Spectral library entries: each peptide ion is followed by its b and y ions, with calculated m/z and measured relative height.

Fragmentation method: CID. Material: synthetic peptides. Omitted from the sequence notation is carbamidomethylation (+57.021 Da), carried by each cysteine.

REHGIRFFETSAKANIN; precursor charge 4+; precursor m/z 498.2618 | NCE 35
160.7486/1 "b4+++"
198.4433/1 "b5+++"
212.1086/3 "b3++"
240.6193/2 "b4++"
246.1448/7 "y2+"
250.4770/1 "b6+++"
280.1635/1 "y5++"
286.1510/2 "b2+"
297.1613/4 "b5++"
299.4998/4 "b7+++"
315.6821/4 "y6++"
348.5226/2 "b8+++"
359.1981/9 "y7++"
360.1878/3 "y3+"
375.2119/5 "b6++"
391.5368/47 "b9+++"
409.7220/7 "y8++"
423.2099/7 "b3+"
425.2194/100 "b10+++"
431.2249/4 "y4+"
448.7461/59 "b7++"
454.2301/31 "b11+++"
466.5772/2 "y12+++"
474.2433/3 "y9++"
480.2314/21 "b4+"
504.2719/1 "y13+++"
520.6074/5 "b13+++"
522.2803/8 "b8++"
523.2791/3 "y14+++"
544.2864/7 "b14+++"
547.7775/1 "y10++"
559.3198/18 "y5+"
568.9654/3 "y15+++"
586.8016/73 "b9++"
593.3154/6 "b5+"
611.9796/6 "y16+++"
630.3569/25 "y6+"
637.3254/60 "b10++"
680.8415/39 "b11++"
699.3622/4 "y12++"
716.3600/64 "b12++"
717.3890/34 "y7+"
755.9042/1 "y13++"
780.4075/11 "b13++"
784.4150/3 "y14++"
815.9261/7 "b14++"
818.4366/4 "y8+"
872.9475/1 "b15++"
896.4849/1 "b7+"
947.4792/1 "y9+"
1094.5476/1 "y10+"

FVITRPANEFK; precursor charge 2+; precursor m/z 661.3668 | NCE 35
247.1441/9 "b2+"
294.1812/28 "y2+"
309.1921/1 "b5++"
357.7185/2 "b6++"
360.2282/2 "b3+"
393.2371/1 "b7++"
423.2238/9 "y3+"
431.2325/1 "y7++"
450.2585/42 "b8++"
461.2758/2 "b4+"
514.7798/5 "b9++"
537.2667/21 "y4+"
538.2984/48 "y9++"
588.3140/60 "b10++"
608.3038/3 "y5+"
617.3770/30 "b5+"
705.3566/30 "y6+"
714.4297/1 "b6+"
785.4669/11 "b7+"
861.4577/10 "y7+"
899.5098/11 "b8+"
962.5054/25 "y8+"
1028.5524/100 "b9+"
1075.5895/41 "y9+"
1174.6578/6 "y10+"
1175.6207/37 "b10+"

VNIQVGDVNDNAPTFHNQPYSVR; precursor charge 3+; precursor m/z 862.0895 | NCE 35
262.6450/1 "y4++"
274.1874/1 "y2+"
311.1714/1 "y5++"
327.2027/2 "b3+"
361.2194/1 "y3+"
375.2007/1 "y6++"
432.2221/1 "y7++"
455.2613/3 "b4+"
500.7516/1 "y8++"
524.2827/1 "y4+"
554.3297/6 "b5+"
574.2858/1 "y9++"
611.3511/1 "b6+"
621.3355/2 "y5+"
624.8096/1 "y10++"
673.3360/8 "y11++"
708.8546/2 "y12++"
726.3781/2 "b7+"
749.3940/1 "y6+"
765.8760/4 "y13++"
823.3895/4 "y14++"
825.4465/2 "b8+"
863.4370/1 "y7+"
880.4109/12 "y15++"
918.4372/1 "b17++"
929.9452/10 "y16++"
939.4894/1 "b9+"
987.4587/10 "y17++"
1000.4959/1 "y8+"
1015.9694/100 "y18++"
1030.9929/1 "b19++"
1054.5164/1 "b10+"
1065.5035/52 "y19++"
1112.5245/1 "b20++"
1129.5328/25 "y20++"
1147.5643/1 "y9+"
1168.5593/2 "b11+"
1186.0750/13 "y21++"
1205.5747/1 "b22++"
1239.5964/2 "b12+"
1248.6119/6 "y10+"
1336.6492/1 "b13+"
1345.6648/1 "y11+"
1416.7019/1 "y12+"
1437.6969/1 "b14+"
1530.7448/1 "y13+"
1584.7653/1 "b15+"
1645.7717/1 "y14+"
1759.8147/1 "y15+"
1858.8831/1 "y16+"
1973.9100/1 "y17+"

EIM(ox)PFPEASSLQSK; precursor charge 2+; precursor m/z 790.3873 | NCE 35
234.1448/1 "y2+"
243.1339/1 "b2+"
360.6980/1 "y7++"
362.2034/3 "y3+"
390.1693/11 "b3+"
425.2193/1 "y8++"
473.7456/2 "y9++"
475.2875/2 "y4+"
487.2221/1 "b4+"
547.2798/1 "y10++"
562.3195/7 "y5+"
595.8062/26 "y11++"
634.2905/5 "b5+"
649.3515/13 "y6+"
669.3239/58 "y12++"
720.3887/9 "y7+"
725.8660/1 "y13++"
731.3433/1 "b6+"
849.4312/3 "y8+"
860.3859/1 "b7+"
931.4230/2 "b8+"
946.4840/100 "y9+"
1018.4550/1 "b9+"
1093.5524/3 "y10+"
1105.4871/1 "b10+"
1190.6052/98 "y11+"
1218.5710/1 "b11+"
1337.6406/2 "y12+"
1346.6296/2 "b12+"
1433.6617/1 "b13+"

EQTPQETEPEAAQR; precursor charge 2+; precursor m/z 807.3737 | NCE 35
258.1085/2 "b2+"
303.1775/6 "y2+"
359.1561/4 "b3+"
374.2146/9 "y3+"
445.2518/9 "y4+"
456.2089/4 "b4+"
574.2944/1 "y5+"
579.7729/1 "y10++"
584.2675/1 "b5+"
628.2993/41 "y11++"
671.3471/100 "y6+"
678.8231/30 "y12++"
713.3101/3 "b6+"
800.3897/13 "y7+"
814.3577/1 "b7+"
901.4374/23 "y8+"
943.4003/14 "b8+"
1030.4800/11 "y9+"
1040.4531/1 "b9+"
1158.5386/2 "y10+"
1169.4957/2 "b10+"
1240.5328/3 "b11+"
1255.5913/28 "y11+"
1311.5699/3 "b12+"
1356.6390/5 "y12+"
1439.6285/2 "b13+"

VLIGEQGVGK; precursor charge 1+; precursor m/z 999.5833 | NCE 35
303.2027/1 "y3+"
360.2242/24 "y4+"
383.2653/9 "b4+"
488.2827/38 "y5+"
512.3079/6 "b5+"
617.3253/14 "y6+"
640.3665/16 "b6+"
674.3468/100 "y7+"
697.3879/30 "b7+"
787.4308/73 "y8+"
796.4564/68 "b8+"
853.4778/17 "b9+"
900.5149/15 "y9+"

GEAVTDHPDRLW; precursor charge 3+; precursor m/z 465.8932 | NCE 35
187.0713/37 "b2+"
205.0972/12 "y1+"
258.1085/15 "b3+"
295.1583/1 "y4++"
318.1812/1 "y2+"
343.6847/9 "y5++"
357.1768/12 "b4+"
404.1852/6 "b8++"
412.2141/5 "y6++"
458.2245/1 "b5+"
461.6987/1 "b9++"
469.7276/2 "y7++"
474.2823/1 "y3+"
520.2514/100 "y8++"
569.7856/62 "y9++"
573.2515/1 "b6+"
589.3093/1 "y4+"
596.2913/14 "b11++"
669.8255/1 "y11++"
686.3621/5 "y5+"
710.3104/1 "b7+"
807.3632/1 "b8+"
823.4210/1 "y6+"
938.4479/1 "y7+"
1039.4956/1 "y8+"

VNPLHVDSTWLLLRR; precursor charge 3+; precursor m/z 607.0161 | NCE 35
175.1190/1 "y1+"
214.1186/4 "b2+"
279.1977/1 "y4++"
311.1714/1 "b3+"
331.2201/1 "y2+"
388.2085/1 "b7++"
424.2554/1 "b4+"
428.7794/1 "y6++"
431.7245/1 "b8++"
444.3041/1 "y3+"
479.3033/1 "y7++"
482.2484/1 "b9++"
522.8193/5 "y8++"
557.3882/1 "y4+"
561.3143/1 "b5+"
575.2880/1 "b10++"
580.3328/4 "y9++"
629.8669/5 "y10++"
631.8300/1 "b11++"
660.3828/1 "b6+"
688.3721/1 "b12++"
698.3964/25 "y11++"
754.9384/7 "y12++"
775.4097/1 "b7+"
803.4648/100 "y13++"
822.9647/1 "b14++"
856.5516/1 "y6+"
860.4863/2 "y14++"
862.4418/1 "b8+"
957.5992/1 "y7+"
963.4894/1 "b9+"
1044.6312/1 "y8+"
1159.6582/1 "y9+"
1262.6528/1 "b11+"

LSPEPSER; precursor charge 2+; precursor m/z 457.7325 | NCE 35
175.1190/1 "y1+"
201.1234/3 "b2+"
304.1616/1 "y2+"
309.1481/1 "y5++"
357.6745/100 "y6++"
391.1936/1 "y3+"
401.1905/1 "y7++"
427.2187/2 "b4+"
488.2463/3 "y4+"
524.2715/1 "b5+"
611.3035/1 "b6+"
617.2889/1 "y5+"
714.3417/10 "y6+"
740.3461/1 "b7+"
801.3737/1 "y7+"

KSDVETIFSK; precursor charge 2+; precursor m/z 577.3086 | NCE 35
216.1343/8 "b2+"
234.1448/10 "y2+"
280.1397/1 "b5++"
298.1761/1 "y5++"
331.1612/8 "b3+"
381.2133/17 "y3+"
387.2056/1 "b7++"
412.2316/6 "y7++"
430.2296/8 "b4+"
460.7398/3 "b8++"
494.2973/8 "y4+"
504.2558/2 "b9++"
513.2611/9 "y9++"
559.2722/55 "b5+"
595.3450/15 "y5+"
660.3199/3 "b6+"
724.3876/22 "y6+"
773.4039/14 "b7+"
823.4560/22 "y7+"
920.4724/17 "b8+"
938.4829/29 "y8+"
1007.5044/28 "b9+"
1025.5150/100 "y9+"

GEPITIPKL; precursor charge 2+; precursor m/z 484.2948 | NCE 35
187.0713/3 "b2+"
260.1969/1 "y2+"
284.1241/1 "b3+"
286.1943/1 "y5++"
342.7364/1 "y6++"
357.2496/9 "y3+"
391.2627/100 "y7++"
397.2082/3 "b4+"
418.7475/2 "b8++"
455.7840/1 "y8++"
470.3337/3 "y4+"
498.2558/2 "b5+"
571.3813/6 "y5+"
611.3399/5 "b6+"
684.4655/1 "y6+"
708.3926/1 "b7+"
781.5182/14 "y7+"
836.4876/1 "b8+"
910.5608/1 "y8+"